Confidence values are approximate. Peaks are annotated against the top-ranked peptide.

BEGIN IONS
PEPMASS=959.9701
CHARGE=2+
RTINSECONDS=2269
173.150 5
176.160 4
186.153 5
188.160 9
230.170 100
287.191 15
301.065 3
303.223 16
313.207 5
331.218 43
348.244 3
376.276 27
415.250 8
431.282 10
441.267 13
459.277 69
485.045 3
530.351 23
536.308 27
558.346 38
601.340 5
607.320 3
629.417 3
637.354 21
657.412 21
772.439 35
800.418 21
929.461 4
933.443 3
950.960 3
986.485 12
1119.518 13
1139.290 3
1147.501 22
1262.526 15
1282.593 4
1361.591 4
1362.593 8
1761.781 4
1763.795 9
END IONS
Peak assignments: nothing assigned
Peptide: unassigned
Observed mass: 1917.926 Da

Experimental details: Organism: Mus musculus. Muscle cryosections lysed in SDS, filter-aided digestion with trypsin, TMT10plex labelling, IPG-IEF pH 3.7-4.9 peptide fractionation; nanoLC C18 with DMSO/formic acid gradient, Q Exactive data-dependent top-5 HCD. Digestion was done with trypsin. Which instrument and fragmentation? Q Exactive and HCD.